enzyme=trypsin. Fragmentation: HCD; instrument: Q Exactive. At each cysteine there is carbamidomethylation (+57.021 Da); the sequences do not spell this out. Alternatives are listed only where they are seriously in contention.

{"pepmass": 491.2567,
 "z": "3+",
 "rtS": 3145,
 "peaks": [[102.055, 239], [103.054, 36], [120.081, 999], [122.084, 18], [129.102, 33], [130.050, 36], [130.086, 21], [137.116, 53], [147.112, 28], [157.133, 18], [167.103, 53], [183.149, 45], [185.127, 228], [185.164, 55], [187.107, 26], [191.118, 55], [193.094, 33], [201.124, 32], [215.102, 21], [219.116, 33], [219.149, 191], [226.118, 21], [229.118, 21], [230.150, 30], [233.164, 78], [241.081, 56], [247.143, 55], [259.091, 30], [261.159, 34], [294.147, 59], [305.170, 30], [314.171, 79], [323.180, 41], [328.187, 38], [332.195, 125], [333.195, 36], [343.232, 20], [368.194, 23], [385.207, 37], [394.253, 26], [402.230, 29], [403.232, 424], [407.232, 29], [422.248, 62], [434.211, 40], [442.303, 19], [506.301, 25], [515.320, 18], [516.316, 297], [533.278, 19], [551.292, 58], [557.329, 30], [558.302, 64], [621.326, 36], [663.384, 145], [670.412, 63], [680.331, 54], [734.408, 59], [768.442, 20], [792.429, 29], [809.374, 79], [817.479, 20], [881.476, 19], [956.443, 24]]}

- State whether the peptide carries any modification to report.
  Yes, it carries a heavy SILAC label on K1 and a heavy SILAC label on R12.

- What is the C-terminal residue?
  The residue is arginine (R).

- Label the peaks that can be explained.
  185.127 y1 +R[Label:13C(6)15N(4)], 332.195 y2 +F, 403.232 y3 +A, 516.316 y4 +L, 663.384 y5 +F, 792.429 y6 +E, 323.180 b3 +K[Label:13C(6)15N(2)]AD, 422.248 b4 +V, 551.292 b5 +E, 680.331 b6 +E, 809.374 b7 +E, 956.443 b8 +F, 305.170 b3-H2O, 533.278 b5-H2O, 394.253 a4, 187.107 int. DV-CO, 201.124 int. VE-CO, 215.102 int. DV, 229.118 int. VE, 233.164 int. FL-CO, 241.081 int. EE-H2O, 259.091 int. EE, 261.159 int. FL, 102.055 E immonium, 120.081 F immonium

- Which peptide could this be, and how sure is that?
  K[Label:13C(6)15N(2)]ADVEEEFLAFR[Label:13C(6)15N(4)], 99%

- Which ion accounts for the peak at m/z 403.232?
  For m/z 403.232, the assignment is y3: the last 3 residues (AFR), charge 1+.

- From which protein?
  Proliferation marker protein Ki-67 (MKI67, P46013), residues 1883 to 1894.

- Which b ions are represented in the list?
  b3, b4, b5, b6, b7 and b8.